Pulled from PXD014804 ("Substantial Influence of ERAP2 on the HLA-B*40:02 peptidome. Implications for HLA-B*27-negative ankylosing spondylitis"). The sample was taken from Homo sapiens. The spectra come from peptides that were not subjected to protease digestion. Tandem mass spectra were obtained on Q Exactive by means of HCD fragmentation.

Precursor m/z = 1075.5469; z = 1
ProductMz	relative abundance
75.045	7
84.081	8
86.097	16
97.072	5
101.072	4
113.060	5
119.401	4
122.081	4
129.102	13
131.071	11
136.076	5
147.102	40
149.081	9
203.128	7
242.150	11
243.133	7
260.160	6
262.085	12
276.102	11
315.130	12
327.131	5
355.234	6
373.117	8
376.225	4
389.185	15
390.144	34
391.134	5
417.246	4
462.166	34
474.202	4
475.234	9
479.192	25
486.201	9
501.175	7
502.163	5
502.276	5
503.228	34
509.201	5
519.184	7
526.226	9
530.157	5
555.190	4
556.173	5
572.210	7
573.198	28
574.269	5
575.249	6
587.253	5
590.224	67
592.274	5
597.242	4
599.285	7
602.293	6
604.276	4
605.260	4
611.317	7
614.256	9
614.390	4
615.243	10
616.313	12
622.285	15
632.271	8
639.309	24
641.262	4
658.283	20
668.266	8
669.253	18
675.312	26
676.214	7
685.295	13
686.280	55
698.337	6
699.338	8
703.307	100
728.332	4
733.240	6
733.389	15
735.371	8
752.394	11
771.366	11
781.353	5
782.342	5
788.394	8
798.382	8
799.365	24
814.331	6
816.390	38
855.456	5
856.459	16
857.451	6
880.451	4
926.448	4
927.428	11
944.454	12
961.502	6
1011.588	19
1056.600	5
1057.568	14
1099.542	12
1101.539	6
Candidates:
1) AENM(ox)QIIQL 99%
PTMs: oxidation on M4
Elemental formula: C45H78N12O16S
Calculated monoisotopic mass: 1074.5379 Da
Matched intensity: 52%
Bonds covered: 6 of 8
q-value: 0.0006
Protein: Centrosomal protein of 152 kDa (CEP152, O94986)
Residues: 233-241
Organism: Homo sapiens
Observed mass: 1074.540 Da
Peak assignments: [(703.307, "b6"), (590.224, "b5"), (686.280, "b6-NH3"), (816.390, "b7"), (462.166, "b4"), (503.228, "int NM(ox)QI"), (390.144, "int NM(ox)Q"), (573.198, "b5-NH3"), (675.312, "a6"), (799.365, "b7-NH3"), (639.309, "b6-CH4SO"), (86.097, "imm(L/I)"), (389.185, "int M(ox)QI"), (685.295, "b6-H2O"), (944.454, "b8"), (315.130, "b3"), (752.394, "b7-CH4SO"), (927.428, "b8-NH3"), (242.150, "y2-H2O"), (526.226, "b5-CH4SO"), (788.394, "a7"), (798.382, "b7-H2O"), (572.210, "b5-H2O"), (519.184, "int ENM(ox)Q"), (260.160, "y2"), (355.234, "y3-H2O"), (880.451, "b8-CH4SO"), (926.448, "b8-H2O"), (101.072, "imm(Q)"), (614.390, "y5")]